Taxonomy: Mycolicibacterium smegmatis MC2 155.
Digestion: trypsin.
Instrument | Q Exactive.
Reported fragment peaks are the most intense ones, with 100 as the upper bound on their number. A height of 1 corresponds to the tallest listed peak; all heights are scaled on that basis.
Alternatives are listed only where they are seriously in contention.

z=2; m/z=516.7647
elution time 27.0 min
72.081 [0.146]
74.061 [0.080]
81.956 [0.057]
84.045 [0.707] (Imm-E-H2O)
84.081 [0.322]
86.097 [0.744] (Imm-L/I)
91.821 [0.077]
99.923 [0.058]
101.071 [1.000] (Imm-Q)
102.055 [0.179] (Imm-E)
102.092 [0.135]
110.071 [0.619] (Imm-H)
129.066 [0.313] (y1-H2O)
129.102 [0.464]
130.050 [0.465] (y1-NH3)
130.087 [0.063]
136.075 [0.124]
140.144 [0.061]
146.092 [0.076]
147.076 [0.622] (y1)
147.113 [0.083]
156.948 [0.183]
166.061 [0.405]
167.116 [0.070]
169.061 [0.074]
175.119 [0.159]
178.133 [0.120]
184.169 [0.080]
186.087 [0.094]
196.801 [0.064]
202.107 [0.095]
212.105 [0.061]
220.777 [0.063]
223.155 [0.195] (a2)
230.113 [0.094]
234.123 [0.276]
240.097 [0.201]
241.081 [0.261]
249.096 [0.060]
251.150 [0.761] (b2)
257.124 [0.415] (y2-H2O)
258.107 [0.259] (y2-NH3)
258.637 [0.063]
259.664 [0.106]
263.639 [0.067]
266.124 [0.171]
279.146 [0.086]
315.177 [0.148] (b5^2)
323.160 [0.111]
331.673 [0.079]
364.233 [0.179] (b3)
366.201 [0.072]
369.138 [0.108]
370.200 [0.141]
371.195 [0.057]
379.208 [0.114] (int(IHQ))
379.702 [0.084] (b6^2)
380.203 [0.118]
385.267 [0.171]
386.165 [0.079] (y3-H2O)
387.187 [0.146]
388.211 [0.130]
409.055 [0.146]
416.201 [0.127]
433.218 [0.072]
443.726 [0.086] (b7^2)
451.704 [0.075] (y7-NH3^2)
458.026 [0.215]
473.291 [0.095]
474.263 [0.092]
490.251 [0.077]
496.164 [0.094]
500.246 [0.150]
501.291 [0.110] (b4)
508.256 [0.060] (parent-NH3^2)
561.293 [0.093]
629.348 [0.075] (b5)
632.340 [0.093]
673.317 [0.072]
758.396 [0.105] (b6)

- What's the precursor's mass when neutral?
  Neutral mass = 2 × (m/z − 1.00728) = 1031.515 Da.

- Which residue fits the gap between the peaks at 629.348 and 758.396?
  The gap comes to 129.048. The residue that fits is glutamate (E), residue mass 129.043.

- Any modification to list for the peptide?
  Negative.

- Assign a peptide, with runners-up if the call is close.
  #1 IHIHQEQQ (0.95)